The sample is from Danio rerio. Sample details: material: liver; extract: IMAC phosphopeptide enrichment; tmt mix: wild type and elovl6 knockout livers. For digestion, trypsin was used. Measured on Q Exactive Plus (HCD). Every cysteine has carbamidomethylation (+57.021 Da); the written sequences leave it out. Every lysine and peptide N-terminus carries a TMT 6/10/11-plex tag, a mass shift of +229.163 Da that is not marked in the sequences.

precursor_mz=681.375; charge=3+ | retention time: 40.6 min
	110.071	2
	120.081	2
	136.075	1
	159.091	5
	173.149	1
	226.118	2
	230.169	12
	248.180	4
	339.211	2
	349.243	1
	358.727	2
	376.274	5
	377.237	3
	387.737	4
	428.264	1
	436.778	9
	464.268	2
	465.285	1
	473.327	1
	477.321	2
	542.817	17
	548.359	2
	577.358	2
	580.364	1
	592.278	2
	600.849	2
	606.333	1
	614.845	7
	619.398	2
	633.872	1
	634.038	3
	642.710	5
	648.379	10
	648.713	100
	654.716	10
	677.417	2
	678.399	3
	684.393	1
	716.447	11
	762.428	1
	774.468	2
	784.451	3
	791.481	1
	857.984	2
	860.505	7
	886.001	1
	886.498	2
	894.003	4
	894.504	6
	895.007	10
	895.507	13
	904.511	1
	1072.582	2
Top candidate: FSLTLS(ph)PDRPAATK [confident, 99%]
Mods: phosphorylation on S6
Elemental formula: C83[13C]8H151N20[15N]2O28P
Intensity explained: 66%
Backbone bonds with an ion: 12 of 13
From protein: Chromosome transmission fidelity protein 18 homolog (chtf18, F1QF60)
Protein's organism: Danio rerio
Neutral mass: 2041.103 Da
Residues the ladder does not order: P7-D8
What each peak is:
	110.071	2 [?]
	120.081	2 [imm(F)]
	136.075	1 [?]
	159.091	5 [?]
	173.149	1 [?]
	226.118	2 [?]
	230.169	12 [whole tag]
	248.180	4 [?]
	339.211	2 [?]
	349.243	1 [a1]
	358.727	2 [y5++]
	376.274	5 [y1]
	377.237	3 [b1]
	387.737	4 [?]
	428.264	1 [y6-NH3++]
	436.778	9 [y6++]
	464.268	2 [b2]
	465.285	1 [?]
	473.327	1 [?]
	477.321	2 [y2]
	542.817	17 [y8++]
	548.359	2 [y3]
	577.358	2 [b3]
	580.364	1 [?]
	592.278	2 [?]
	600.849	2 [?]
	606.333	1 [?]
	614.845	7 [b9-H3PO4++]
	619.398	2 [y4]
	633.872	1 [y10-H3PO4++]
	634.038	3 [?]
	642.710	5 [?]
	648.379	10 [?]
	648.713	100 [p-H3PO4+++]
	654.716	10 [?]
	677.417	2 [?]
	678.399	3 [b4]
	684.393	1 [y11-H3PO4++]
	716.447	11 [y5]
	762.428	1 [?]
	774.468	2 [?]
	784.451	3 [y13-H3PO4++]
	791.481	1 [b5]
	857.984	2 [?]
	860.505	7 [b6-H3PO4]
	886.001	1 [?]
	886.498	2 [?]
	894.003	4 [?]
	894.504	6 [?]
	895.007	10 [?]
	895.507	13 [?]
	904.511	1 [?]
	1072.582	2 [b8-H3PO4]